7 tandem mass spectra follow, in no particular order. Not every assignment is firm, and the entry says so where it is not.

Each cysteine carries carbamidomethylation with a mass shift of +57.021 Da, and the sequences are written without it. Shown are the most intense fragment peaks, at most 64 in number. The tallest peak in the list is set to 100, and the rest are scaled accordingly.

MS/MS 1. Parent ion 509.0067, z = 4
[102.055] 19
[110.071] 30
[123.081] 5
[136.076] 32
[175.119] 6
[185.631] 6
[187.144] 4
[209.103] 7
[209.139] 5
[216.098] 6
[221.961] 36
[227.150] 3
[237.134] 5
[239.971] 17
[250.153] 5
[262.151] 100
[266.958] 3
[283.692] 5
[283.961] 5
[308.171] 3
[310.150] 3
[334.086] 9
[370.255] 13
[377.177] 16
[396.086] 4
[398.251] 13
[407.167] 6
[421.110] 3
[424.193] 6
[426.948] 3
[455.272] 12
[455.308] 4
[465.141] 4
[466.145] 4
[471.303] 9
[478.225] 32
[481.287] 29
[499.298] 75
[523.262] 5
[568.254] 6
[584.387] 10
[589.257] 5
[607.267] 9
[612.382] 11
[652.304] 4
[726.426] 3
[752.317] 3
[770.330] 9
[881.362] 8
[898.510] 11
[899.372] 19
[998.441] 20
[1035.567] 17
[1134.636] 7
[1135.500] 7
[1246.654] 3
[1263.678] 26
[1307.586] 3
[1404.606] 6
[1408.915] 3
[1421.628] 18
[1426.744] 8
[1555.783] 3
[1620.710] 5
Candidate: ARGITINTAHVEYETDSR 99%
Fragment assignments:
[102.055] 19 Imm-E
[110.071] 30 Imm-H
[123.081] 5 unassigned
[136.076] 32 Imm-Y
[175.119] 6 y1
[185.631] 6 unassigned
[187.144] 4 unassigned
[209.103] 7 internal AH
[209.139] 5 internal HV-CO
[216.098] 6 internal NT
[221.961] 36 unassigned
[227.150] 3 unassigned
[237.134] 5 internal HV
[239.971] 17 unassigned
[250.153] 5 b5^2
[262.151] 100 y2
[266.958] 3 unassigned
[283.692] 5 unassigned
[283.961] 5 unassigned
[308.171] 3 internal AHV
[310.150] 3 internal TAH
[334.086] 9 unassigned
[370.255] 13 a4
[377.177] 16 y3
[396.086] 4 unassigned
[398.251] 13 b4
[407.167] 6 unassigned
[421.110] 3 unassigned
[424.193] 6 internal NTAH
[426.948] 3 unassigned
[455.272] 12 unassigned
[455.308] 4 unassigned
[465.141] 4 unassigned
[466.145] 4 unassigned
[471.303] 9 a5
[478.225] 32 y4
[481.287] 29 b5-H2O
[499.298] 75 b5
[523.262] 5 unassigned
[568.254] 6 y9^2
[584.387] 10 a6
[589.257] 5 y5-H2O
[607.267] 9 y5
[612.382] 11 b6
[652.304] 4 unassigned
[726.426] 3 b7
[752.317] 3 y6-H2O
[770.330] 9 y6
[881.362] 8 y7-H2O
[898.510] 11 b9
[899.372] 19 y7
[998.441] 20 y8
[1035.567] 17 b10
[1134.636] 7 b11
[1135.500] 7 y9
[1246.654] 3 b12-NH3
[1263.678] 26 b12
[1307.586] 3 y11
[1404.606] 6 y12-NH3
[1408.915] 3 unassigned
[1421.628] 18 y12
[1426.744] 8 b13
[1555.783] 3 b14
[1620.710] 5 unassigned

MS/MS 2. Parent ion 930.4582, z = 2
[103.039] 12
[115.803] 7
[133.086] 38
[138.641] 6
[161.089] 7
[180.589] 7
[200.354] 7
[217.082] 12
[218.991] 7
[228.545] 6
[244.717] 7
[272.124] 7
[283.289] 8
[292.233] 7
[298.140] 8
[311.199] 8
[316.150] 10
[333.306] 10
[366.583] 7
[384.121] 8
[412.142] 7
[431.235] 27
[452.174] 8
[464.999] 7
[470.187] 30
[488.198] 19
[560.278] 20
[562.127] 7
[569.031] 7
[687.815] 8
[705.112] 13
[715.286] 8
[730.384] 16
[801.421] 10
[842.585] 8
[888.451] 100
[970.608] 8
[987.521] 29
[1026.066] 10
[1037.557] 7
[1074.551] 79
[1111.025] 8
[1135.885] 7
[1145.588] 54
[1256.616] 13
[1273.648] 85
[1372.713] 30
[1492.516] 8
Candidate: GDVSEVQASVSAGIEAANR 99%
Fragment assignments:
[103.039] 12 unassigned
[115.803] 7 unassigned
[133.086] 38 unassigned
[138.641] 6 unassigned
[161.089] 7 unassigned
[180.589] 7 unassigned
[200.354] 7 unassigned
[217.082] 12 internal SE
[218.991] 7 unassigned
[228.545] 6 unassigned
[244.717] 7 unassigned
[272.124] 7 b3
[283.289] 8 unassigned
[292.233] 7 unassigned
[298.140] 8 internal VSE-H2O
[311.199] 8 unassigned
[316.150] 10 internal VSE
[333.306] 10 unassigned
[366.583] 7 unassigned
[384.121] 8 unassigned
[412.142] 7 unassigned
[431.235] 27 y4
[452.174] 8 unassigned
[464.999] 7 unassigned
[470.187] 30 b5-H2O
[488.198] 19 b5
[560.278] 20 y5
[562.127] 7 unassigned
[569.031] 7 unassigned
[687.815] 8 unassigned
[705.112] 13 unassigned
[715.286] 8 unassigned
[730.384] 16 y7
[801.421] 10 y8
[842.585] 8 unassigned
[888.451] 100 y9
[970.608] 8 unassigned
[987.521] 29 y10
[1026.066] 10 unassigned
[1037.557] 7 unassigned
[1074.551] 79 y11
[1111.025] 8 unassigned
[1135.885] 7 unassigned
[1145.588] 54 y12
[1256.616] 13 y13-NH3
[1273.648] 85 y13
[1372.713] 30 y14
[1492.516] 8 unassigned

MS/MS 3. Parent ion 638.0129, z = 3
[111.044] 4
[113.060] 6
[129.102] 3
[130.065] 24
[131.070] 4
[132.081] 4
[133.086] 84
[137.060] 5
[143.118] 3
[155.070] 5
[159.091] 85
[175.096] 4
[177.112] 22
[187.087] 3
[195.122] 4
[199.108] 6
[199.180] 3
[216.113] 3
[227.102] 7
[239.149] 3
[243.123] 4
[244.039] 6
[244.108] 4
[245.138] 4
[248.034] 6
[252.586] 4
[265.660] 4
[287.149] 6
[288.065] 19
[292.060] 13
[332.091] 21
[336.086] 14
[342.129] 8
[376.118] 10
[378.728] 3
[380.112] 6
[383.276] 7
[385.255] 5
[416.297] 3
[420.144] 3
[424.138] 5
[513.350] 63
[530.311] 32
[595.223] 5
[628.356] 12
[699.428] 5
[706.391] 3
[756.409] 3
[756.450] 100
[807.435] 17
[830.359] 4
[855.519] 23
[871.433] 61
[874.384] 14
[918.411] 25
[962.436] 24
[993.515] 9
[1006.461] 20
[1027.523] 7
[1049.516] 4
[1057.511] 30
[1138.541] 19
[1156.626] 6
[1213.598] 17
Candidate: RILM[Oxidation]PEDWVGWPLRK 99%
Fragment assignments:
[111.044] 4 unassigned
[113.060] 6 unassigned
[129.102] 3 y1-H2O
[130.065] 24 unassigned
[131.070] 4 unassigned
[132.081] 4 unassigned
[133.086] 84 unassigned
[137.060] 5 unassigned
[143.118] 3 unassigned
[155.070] 5 unassigned
[159.091] 85 Imm-W
[175.096] 4 unassigned
[177.112] 22 unassigned
[187.087] 3 unassigned
[195.122] 4 unassigned
[199.108] 6 internal PE-CO
[199.180] 3 unassigned
[216.113] 3 internal GW-CO
[227.102] 7 internal PE
[239.149] 3 unassigned
[243.123] 4 unassigned
[244.039] 6 unassigned
[244.108] 4 internal GW
[245.138] 4 unassigned
[248.034] 6 unassigned
[252.586] 4 unassigned
[265.660] 4 b4^2
[287.149] 6 unassigned
[288.065] 19 unassigned
[292.060] 13 unassigned
[332.091] 21 unassigned
[336.086] 14 unassigned
[342.129] 8 internal PED
[376.118] 10 unassigned
[378.728] 3 y6^2
[380.112] 6 unassigned
[383.276] 7 b3
[385.255] 5 unassigned
[416.297] 3 y3
[420.144] 3 unassigned
[424.138] 5 unassigned
[513.350] 63 y4
[530.311] 32 b4
[595.223] 5 unassigned
[628.356] 12 unassigned
[699.428] 5 y5
[706.391] 3 unassigned
[756.409] 3 b6
[756.450] 100 y6
[807.435] 17 b7-CH4SO
[830.359] 4 unassigned
[855.519] 23 y7
[871.433] 61 b7
[874.384] 14 unassigned
[918.411] 25 unassigned
[962.436] 24 unassigned
[993.515] 9 b8-CH4SO
[1006.461] 20 unassigned
[1027.523] 7 unassigned
[1049.516] 4 unassigned
[1057.511] 30 b8
[1138.541] 19 unassigned
[1156.626] 6 y9
[1213.598] 17 b10

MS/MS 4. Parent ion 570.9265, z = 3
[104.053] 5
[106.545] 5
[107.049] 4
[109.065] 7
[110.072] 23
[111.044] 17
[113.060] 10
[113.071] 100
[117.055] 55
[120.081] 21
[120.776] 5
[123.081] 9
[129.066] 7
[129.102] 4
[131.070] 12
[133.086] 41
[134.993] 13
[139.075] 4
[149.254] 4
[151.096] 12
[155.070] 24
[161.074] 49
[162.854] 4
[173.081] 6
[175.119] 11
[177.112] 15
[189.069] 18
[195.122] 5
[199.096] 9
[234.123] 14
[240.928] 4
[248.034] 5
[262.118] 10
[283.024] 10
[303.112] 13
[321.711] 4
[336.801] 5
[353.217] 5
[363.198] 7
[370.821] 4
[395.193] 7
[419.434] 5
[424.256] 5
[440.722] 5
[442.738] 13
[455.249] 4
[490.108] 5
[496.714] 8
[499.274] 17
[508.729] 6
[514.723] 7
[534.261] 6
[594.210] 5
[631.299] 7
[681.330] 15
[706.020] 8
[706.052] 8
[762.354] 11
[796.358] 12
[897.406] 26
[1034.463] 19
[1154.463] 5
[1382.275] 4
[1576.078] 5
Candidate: GMNFGGLHTDFGNSTR 99%
Fragment assignments:
[104.053] 5 Imm-M
[106.545] 5 unassigned
[107.049] 4 unassigned
[109.065] 7 unassigned
[110.072] 23 Imm-H
[111.044] 17 unassigned
[113.060] 10 unassigned
[113.071] 100 unassigned
[117.055] 55 unassigned
[120.081] 21 Imm-F
[120.776] 5 unassigned
[123.081] 9 unassigned
[129.066] 7 unassigned
[129.102] 4 unassigned
[131.070] 12 unassigned
[133.086] 41 unassigned
[134.993] 13 unassigned
[139.075] 4 unassigned
[149.254] 4 unassigned
[151.096] 12 unassigned
[155.070] 24 unassigned
[161.074] 49 a2
[162.854] 4 unassigned
[173.081] 6 unassigned
[175.119] 11 y1
[177.112] 15 unassigned
[189.069] 18 b2
[195.122] 5 unassigned
[199.096] 9 unassigned
[234.123] 14 unassigned
[240.928] 4 unassigned
[248.034] 5 unassigned
[262.118] 10 internal FGG
[283.024] 10 unassigned
[303.112] 13 b3
[321.711] 4 unassigned
[336.801] 5 unassigned
[353.217] 5 unassigned
[363.198] 7 y3
[370.821] 4 unassigned
[395.193] 7 unassigned
[419.434] 5 unassigned
[424.256] 5 unassigned
[440.722] 5 unassigned
[442.738] 13 unassigned
[455.249] 4 unassigned
[490.108] 5 unassigned
[496.714] 8 unassigned
[499.274] 17 unassigned
[508.729] 6 y9-H2O^2
[514.723] 7 unassigned
[534.261] 6 y5
[594.210] 5 unassigned
[631.299] 7 y12^2
[681.330] 15 y6
[706.020] 8 unassigned
[706.052] 8 unassigned
[762.354] 11 unassigned
[796.358] 12 y7
[897.406] 26 y8
[1034.463] 19 y9
[1154.463] 5 unassigned
[1382.275] 4 unassigned
[1576.078] 5 unassigned

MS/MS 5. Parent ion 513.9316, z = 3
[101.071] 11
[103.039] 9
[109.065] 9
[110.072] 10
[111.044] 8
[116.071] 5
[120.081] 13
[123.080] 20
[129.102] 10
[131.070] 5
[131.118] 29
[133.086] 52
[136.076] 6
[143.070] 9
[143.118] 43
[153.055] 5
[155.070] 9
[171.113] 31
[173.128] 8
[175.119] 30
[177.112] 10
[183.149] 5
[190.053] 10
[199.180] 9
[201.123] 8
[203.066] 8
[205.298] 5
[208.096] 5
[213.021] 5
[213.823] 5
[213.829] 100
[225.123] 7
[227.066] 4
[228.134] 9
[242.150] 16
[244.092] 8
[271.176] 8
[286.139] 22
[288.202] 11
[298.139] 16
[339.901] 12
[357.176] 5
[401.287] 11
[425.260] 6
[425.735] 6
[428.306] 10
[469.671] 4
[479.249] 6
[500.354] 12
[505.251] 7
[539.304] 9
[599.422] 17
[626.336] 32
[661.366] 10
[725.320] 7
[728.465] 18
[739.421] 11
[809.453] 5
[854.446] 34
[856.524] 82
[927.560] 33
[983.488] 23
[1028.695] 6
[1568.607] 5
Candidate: LQDSLEDISNHIR 99%
Fragment assignments:
[101.071] 11 Imm-Q
[103.039] 9 unassigned
[109.065] 9 unassigned
[110.072] 10 Imm-H
[111.044] 8 unassigned
[116.071] 5 unassigned
[120.081] 13 unassigned
[123.080] 20 unassigned
[129.102] 10 unassigned
[131.070] 5 unassigned
[131.118] 29 unassigned
[133.086] 52 unassigned
[136.076] 6 unassigned
[143.070] 9 unassigned
[143.118] 43 unassigned
[153.055] 5 unassigned
[155.070] 9 unassigned
[171.113] 31 unassigned
[173.128] 8 unassigned
[175.119] 30 y1
[177.112] 10 unassigned
[183.149] 5 unassigned
[190.053] 10 unassigned
[199.180] 9 unassigned
[201.123] 8 unassigned
[203.066] 8 unassigned
[205.298] 5 unassigned
[208.096] 5 unassigned
[213.021] 5 unassigned
[213.823] 5 unassigned
[213.829] 100 unassigned
[225.123] 7 b2-NH3
[227.066] 4 unassigned
[228.134] 9 unassigned
[242.150] 16 b2
[244.092] 8 unassigned
[271.176] 8 y2-NH3
[286.139] 22 unassigned
[288.202] 11 y2
[298.139] 16 unassigned
[339.901] 12 unassigned
[357.176] 5 b3
[401.287] 11 unassigned
[425.260] 6 y3
[425.735] 6 unassigned
[428.306] 10 unassigned
[469.671] 4 unassigned
[479.249] 6 unassigned
[500.354] 12 unassigned
[505.251] 7 unassigned
[539.304] 9 y4
[599.422] 17 unassigned
[626.336] 32 y5
[661.366] 10 unassigned
[725.320] 7 unassigned
[728.465] 18 unassigned
[739.421] 11 y6
[809.453] 5 unassigned
[854.446] 34 y7
[856.524] 82 unassigned
[927.560] 33 unassigned
[983.488] 23 y8
[1028.695] 6 unassigned
[1568.607] 5 unassigned

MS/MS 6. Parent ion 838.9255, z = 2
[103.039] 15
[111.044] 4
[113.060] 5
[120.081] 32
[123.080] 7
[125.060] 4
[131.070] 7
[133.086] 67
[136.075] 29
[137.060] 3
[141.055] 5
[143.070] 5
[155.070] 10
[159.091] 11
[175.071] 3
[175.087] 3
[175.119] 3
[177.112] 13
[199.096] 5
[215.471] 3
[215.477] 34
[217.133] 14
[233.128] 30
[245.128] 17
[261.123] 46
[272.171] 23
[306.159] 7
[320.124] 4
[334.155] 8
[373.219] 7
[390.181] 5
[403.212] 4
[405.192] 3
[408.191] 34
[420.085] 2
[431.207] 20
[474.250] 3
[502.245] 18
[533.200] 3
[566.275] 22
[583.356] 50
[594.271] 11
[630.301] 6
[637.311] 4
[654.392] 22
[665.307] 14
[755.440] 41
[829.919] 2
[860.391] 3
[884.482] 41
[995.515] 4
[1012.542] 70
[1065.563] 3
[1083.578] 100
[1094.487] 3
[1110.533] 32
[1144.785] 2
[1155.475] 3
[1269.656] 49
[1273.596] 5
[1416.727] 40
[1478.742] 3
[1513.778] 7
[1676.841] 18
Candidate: EQSVLDLVSQGLM[Oxidation]NK 60%; or none of these 40%
Fragment assignments:
[103.039] 15 unassigned
[111.044] 4 unassigned
[113.060] 5 unassigned
[120.081] 32 unassigned
[123.080] 7 unassigned
[125.060] 4 unassigned
[131.070] 7 unassigned
[133.086] 67 unassigned
[136.075] 29 unassigned
[137.060] 3 unassigned
[141.055] 5 unassigned
[143.070] 5 unassigned
[155.070] 10 unassigned
[159.091] 11 unassigned
[175.071] 3 unassigned
[175.087] 3 unassigned
[175.119] 3 unassigned
[177.112] 13 unassigned
[199.096] 5 unassigned
[215.471] 3 unassigned
[215.477] 34 unassigned
[217.133] 14 unassigned
[233.128] 30 unassigned
[245.128] 17 unassigned
[261.123] 46 unassigned
[272.171] 23 unassigned
[306.159] 7 unassigned
[320.124] 4 unassigned
[334.155] 8 unassigned
[373.219] 7 unassigned
[390.181] 5 y3-H2O
[403.212] 4 unassigned
[405.192] 3 unassigned
[408.191] 34 y3
[420.085] 2 unassigned
[431.207] 20 unassigned
[474.250] 3 unassigned
[502.245] 18 unassigned
[533.200] 3 unassigned
[566.275] 22 unassigned
[583.356] 50 unassigned
[594.271] 11 unassigned
[630.301] 6 unassigned
[637.311] 4 unassigned
[654.392] 22 unassigned
[665.307] 14 unassigned
[755.440] 41 unassigned
[829.919] 2 parent-H2O^2
[860.391] 3 unassigned
[884.482] 41 b8
[995.515] 4 unassigned
[1012.542] 70 unassigned
[1065.563] 3 unassigned
[1083.578] 100 unassigned
[1094.487] 3 unassigned
[1110.533] 32 unassigned
[1144.785] 2 unassigned
[1155.475] 3 unassigned
[1269.656] 49 b12
[1273.596] 5 unassigned
[1416.727] 40 b13
[1478.742] 3 unassigned
[1513.778] 7 unassigned
[1676.841] 18 parent

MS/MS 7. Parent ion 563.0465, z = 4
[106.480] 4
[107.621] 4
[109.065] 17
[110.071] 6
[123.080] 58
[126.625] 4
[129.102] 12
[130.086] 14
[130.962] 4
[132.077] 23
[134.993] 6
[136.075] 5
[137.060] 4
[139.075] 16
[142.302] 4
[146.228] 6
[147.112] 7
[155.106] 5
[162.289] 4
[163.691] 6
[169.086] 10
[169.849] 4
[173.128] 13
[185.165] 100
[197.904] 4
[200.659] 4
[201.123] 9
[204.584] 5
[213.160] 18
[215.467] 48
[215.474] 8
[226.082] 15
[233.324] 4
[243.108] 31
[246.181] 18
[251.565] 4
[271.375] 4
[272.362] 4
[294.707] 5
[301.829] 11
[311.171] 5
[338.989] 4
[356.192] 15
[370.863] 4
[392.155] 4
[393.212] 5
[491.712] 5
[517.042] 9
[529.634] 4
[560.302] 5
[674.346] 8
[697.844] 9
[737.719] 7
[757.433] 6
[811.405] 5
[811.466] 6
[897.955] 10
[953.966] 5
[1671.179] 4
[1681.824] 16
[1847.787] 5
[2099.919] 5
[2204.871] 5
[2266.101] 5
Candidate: LVNQLSSLPDRNTHNGQEVK 90%
Fragment assignments:
[106.480] 4 unassigned
[107.621] 4 unassigned
[109.065] 17 unassigned
[110.071] 6 Imm-H
[123.080] 58 unassigned
[126.625] 4 unassigned
[129.102] 12 y1-H2O
[130.086] 14 y1-NH3
[130.962] 4 unassigned
[132.077] 23 unassigned
[134.993] 6 unassigned
[136.075] 5 unassigned
[137.060] 4 unassigned
[139.075] 16 unassigned
[142.302] 4 unassigned
[146.228] 6 unassigned
[147.112] 7 y1
[155.106] 5 unassigned
[162.289] 4 unassigned
[163.691] 6 unassigned
[169.086] 10 unassigned
[169.849] 4 unassigned
[173.128] 13 unassigned
[185.165] 100 a2
[197.904] 4 unassigned
[200.659] 4 unassigned
[201.123] 9 unassigned
[204.584] 5 unassigned
[213.160] 18 b2
[215.467] 48 unassigned
[215.474] 8 unassigned
[226.082] 15 unassigned
[233.324] 4 unassigned
[243.108] 31 unassigned
[246.181] 18 y2
[251.565] 4 unassigned
[271.375] 4 unassigned
[272.362] 4 unassigned
[294.707] 5 unassigned
[301.829] 11 unassigned
[311.171] 5 unassigned
[338.989] 4 unassigned
[356.192] 15 internal NQL
[370.863] 4 unassigned
[392.155] 4 unassigned
[393.212] 5 unassigned
[491.712] 5 unassigned
[517.042] 9 unassigned
[529.634] 4 unassigned
[560.302] 5 y5
[674.346] 8 y6
[697.844] 9 y12^2
[737.719] 7 unassigned
[757.433] 6 unassigned
[811.405] 5 y7
[811.466] 6 unassigned
[897.955] 10 y16^2
[953.966] 5 unassigned
[1671.179] 4 unassigned
[1681.824] 16 y15
[1847.787] 5 unassigned
[2099.919] 5 unassigned
[2204.871] 5 unassigned
[2266.101] 5 unassigned

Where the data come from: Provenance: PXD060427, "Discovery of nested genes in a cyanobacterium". This one is from Synechocystis sp. PCC 6803. Peptides were produced with trypsin as the protease. Measured on Q Exactive HF. The peak lists were processed by MaxQuant, which moves fragments of known charge to their 1+ m/z.